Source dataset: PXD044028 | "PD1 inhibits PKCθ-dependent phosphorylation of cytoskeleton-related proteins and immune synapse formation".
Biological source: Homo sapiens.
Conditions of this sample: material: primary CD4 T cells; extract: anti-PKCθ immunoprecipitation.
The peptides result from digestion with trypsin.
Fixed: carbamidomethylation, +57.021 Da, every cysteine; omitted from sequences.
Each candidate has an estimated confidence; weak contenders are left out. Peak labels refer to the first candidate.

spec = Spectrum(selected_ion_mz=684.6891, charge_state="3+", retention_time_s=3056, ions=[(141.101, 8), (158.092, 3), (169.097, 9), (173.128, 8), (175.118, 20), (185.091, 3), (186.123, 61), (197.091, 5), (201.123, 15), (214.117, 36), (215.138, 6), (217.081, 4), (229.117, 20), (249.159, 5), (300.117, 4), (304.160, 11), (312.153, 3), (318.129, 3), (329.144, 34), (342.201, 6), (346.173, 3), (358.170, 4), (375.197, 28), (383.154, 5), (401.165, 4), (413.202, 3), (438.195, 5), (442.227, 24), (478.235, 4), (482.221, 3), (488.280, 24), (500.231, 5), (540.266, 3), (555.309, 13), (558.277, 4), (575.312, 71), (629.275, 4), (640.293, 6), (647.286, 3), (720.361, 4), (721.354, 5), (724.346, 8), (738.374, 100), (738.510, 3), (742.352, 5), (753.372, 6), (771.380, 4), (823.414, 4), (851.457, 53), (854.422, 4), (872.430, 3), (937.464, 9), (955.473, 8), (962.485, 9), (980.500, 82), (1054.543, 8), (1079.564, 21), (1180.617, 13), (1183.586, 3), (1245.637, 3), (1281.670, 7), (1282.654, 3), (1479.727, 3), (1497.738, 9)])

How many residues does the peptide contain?
Number of residues: 18.

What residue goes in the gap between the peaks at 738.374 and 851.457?
That is a gap of 113.083, so it matches leucine or isoleucine (L/I) (residue mass 113.084).

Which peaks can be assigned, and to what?
175.118 y1 +R
304.160 y2 +E
375.197 y3 +A
488.280 y4 +L
575.312 y5 +S
738.374 y6 +Y
851.457 y7 +L
980.500 y8 +E
1079.564 y9 +V
1180.617 y10 +T
1281.670 y11 +T
1497.738 y13 +SE
214.117 b2 +NV
329.144 b3 +D
442.227 b4 +L
555.309 b5 +I
771.380 b7 +SE
872.430 b8 +T
158.092 y1-17
358.170 y3-17
720.361 y6-18
721.354 y6-17
962.485 y8-18
1479.727 y13-18
197.091 b2-17
753.372 b7-18
854.422 b8-18
955.473 b9-18
1054.543 b10-18
1183.586 b11-18
186.123 a2
173.128 int(IS-28)
201.123 int(IS)
217.081 int(SE)
229.117 int(DL)
300.117 int(SET-18)
318.129 int(SET)
342.201 int(DLI)

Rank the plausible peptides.
NVDLISETTVELYSLAER (firm)

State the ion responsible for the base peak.
The signal at m/z 738.374 is annotated y6: the last 6 residues (YSLAER), charge 1+.

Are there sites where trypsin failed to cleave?
There are none.

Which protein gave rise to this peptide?
Protein kinase C theta type (PRKCQ, Q04759), residues 78 to 95.